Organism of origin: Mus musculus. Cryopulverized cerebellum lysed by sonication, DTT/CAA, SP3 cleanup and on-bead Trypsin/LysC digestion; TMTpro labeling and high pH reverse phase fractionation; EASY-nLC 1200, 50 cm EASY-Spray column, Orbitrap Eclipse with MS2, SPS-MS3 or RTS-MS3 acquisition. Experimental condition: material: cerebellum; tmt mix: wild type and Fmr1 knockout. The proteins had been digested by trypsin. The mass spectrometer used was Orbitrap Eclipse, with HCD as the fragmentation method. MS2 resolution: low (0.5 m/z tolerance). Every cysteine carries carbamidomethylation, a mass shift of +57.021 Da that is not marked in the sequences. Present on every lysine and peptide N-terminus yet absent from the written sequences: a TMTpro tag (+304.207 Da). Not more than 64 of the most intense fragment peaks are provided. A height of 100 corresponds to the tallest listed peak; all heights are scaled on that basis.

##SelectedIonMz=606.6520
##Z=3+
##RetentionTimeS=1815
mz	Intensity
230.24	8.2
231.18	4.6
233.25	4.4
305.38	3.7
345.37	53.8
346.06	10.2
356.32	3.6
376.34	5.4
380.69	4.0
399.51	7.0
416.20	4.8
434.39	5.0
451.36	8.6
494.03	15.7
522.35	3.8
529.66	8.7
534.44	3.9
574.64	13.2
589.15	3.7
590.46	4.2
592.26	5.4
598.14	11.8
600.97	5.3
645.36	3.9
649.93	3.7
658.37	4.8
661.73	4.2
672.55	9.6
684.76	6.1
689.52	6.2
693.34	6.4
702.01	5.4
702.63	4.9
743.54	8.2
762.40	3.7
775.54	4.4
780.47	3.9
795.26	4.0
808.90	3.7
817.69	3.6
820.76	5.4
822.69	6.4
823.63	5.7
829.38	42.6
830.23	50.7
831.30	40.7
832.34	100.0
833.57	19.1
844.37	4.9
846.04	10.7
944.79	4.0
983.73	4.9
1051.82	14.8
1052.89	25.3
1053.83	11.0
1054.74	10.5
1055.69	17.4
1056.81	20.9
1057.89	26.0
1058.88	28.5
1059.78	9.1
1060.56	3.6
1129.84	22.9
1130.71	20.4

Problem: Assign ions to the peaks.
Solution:
775.54,y9
832.34,y10 +G
1058.88,y12 +PE
1129.84,y13 +A
574.64,b2 +RL
689.52,b3 +D
345.37,b3^2
494.03,b6^2 +APE
702.01,b12^2
822.69,b15^2 +PSG
399.51,y4-NH3
672.55,b3-NH3
743.54,b4-NH3
1059.78,y12+i
1130.71,y13+i

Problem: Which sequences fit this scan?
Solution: RLDAPEGGGGTSPSGR
ID confidence: confident, 99%

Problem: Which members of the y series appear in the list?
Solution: y9, y10, y12 and y13.

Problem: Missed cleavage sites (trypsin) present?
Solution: 1 skipped, after R1.